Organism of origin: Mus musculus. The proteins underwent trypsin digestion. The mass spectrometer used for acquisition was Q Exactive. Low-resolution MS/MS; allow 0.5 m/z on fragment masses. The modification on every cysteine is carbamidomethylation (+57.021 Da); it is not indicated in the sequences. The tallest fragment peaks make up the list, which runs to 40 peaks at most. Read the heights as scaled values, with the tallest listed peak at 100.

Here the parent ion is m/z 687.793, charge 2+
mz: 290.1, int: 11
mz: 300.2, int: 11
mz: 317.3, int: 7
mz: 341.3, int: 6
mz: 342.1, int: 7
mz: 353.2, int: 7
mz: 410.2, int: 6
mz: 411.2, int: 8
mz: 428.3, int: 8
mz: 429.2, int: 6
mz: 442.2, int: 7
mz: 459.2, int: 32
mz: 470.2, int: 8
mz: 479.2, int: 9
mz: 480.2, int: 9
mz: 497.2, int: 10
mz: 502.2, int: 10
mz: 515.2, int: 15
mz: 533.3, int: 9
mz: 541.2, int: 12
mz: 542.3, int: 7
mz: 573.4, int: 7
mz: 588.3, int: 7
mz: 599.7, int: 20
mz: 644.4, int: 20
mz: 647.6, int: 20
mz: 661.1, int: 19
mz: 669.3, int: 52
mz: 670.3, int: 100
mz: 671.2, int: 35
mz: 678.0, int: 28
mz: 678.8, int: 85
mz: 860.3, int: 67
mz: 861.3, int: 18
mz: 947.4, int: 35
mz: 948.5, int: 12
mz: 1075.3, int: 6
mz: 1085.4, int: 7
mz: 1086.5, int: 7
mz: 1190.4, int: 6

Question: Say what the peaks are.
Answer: y2 (290.1) | b3 (300.2) | b4-H2O (410.2) | b4-NH3 (411.2) | b4 (428.3) | b5-H2O (497.2) | b5 (515.2) | y4 (533.3) | y11++ (644.4) | precursor-H2O++ (678.8) | y7 (860.3) | y7 iso1 (861.3) | y8 (947.4) | y8 iso1 (948.5) | y9 (1075.3) | b10 (1085.4) | b10 iso1 (1086.5) | y10 (1190.4)

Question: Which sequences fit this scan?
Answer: SPDQSPTEQDDR
P(correct): 99%
Alternatives: -

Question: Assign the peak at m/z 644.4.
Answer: The ion y11++ gives the peak at m/z 644.4; it corresponds to the last 11 residues (PDQSPTEQDDR), charge 2+.

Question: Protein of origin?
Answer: Isoform 5 of Formin-1 (Fmn1, Q05860-5), residues 457 to 468.

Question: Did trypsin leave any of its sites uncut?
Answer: None present.